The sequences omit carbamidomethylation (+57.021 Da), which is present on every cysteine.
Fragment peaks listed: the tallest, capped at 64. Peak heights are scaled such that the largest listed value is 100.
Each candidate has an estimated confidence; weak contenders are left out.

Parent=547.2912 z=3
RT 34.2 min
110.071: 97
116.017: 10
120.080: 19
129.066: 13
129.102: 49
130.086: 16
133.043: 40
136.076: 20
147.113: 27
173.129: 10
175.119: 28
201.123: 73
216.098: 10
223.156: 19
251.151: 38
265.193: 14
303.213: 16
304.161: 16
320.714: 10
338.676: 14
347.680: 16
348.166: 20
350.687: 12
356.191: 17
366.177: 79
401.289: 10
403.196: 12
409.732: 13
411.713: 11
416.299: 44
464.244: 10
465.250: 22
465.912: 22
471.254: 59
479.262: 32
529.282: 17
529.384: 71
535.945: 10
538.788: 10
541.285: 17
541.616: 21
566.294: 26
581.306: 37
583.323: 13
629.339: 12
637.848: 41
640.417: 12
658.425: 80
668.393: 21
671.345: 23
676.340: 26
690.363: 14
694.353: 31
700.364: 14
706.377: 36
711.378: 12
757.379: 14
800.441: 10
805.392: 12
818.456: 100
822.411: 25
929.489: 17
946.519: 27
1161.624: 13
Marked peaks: 818.46 y_6, 110.07 H immonium, 658.43 y_5, 366.18 b_3, 201.12 a_2, 529.38 y_4, 471.25 y_11+++, 129.10 y_1-H2O, 416.30 y_3, 637.85 y_10++, 133.04 C(cam) immonium, 251.15 internal-LH, 581.31 y_9++, 706.38 y_11++, 479.26 b_4, 694.35 b_6, 147.11 y_1, 946.52 y_7, 676.34 b_6-H2O, 566.29 b_5, 822.41 b_7, 465.25 y_7-NH3++, 541.62 precursor-NH3+++, 348.17 b_3-H2O, 223.16 internal-LH-CO, 529.28 y_8-NH3++, 929.49 y_7-NH3, 541.29 precursor-H2O+++, 130.09 y_1-NH3, 303.21 y_2, 347.68 b_6++, 265.19 y_4++, 338.68 b_6-H2O++, 409.73 y_6++, 629.34 y_10-NH3++, 403.20 b_7-NH3++, 805.39 b_7-NH3, 640.42 y_5-H2O, 411.71 b_7++, 800.44 y_6-H2O, 320.71 y_5-H2O++, 216.10 internal-SQ
Best hit: DLHLSQQCELLRK (confidence 0.99)
PTMs: only the fixed ones
Mass error: +0.4 ppm
Matched intensity: 80%
Bonds covered: 11 of 12
Taxon: Mus musculus
Stretches of unproven order: D1-L2

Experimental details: The study's record names Homo sapiens and Mus musculus. The study asks what sacsin, the protein lost in the neurodegenerative ataxia ARSACS, does in neurons. Endogenous sacsin was immunoprecipitated from SH-SY5Y cells differentiated into neurons, with SACS knockout cells as the negative control, to find its interactors. Label-free proteomics compared cerebella of 5-month-old Sacs knockout and wild-type mice (3 each, each injected twice). The digest was prepared with trypsin. Fragmentation technique: HCD.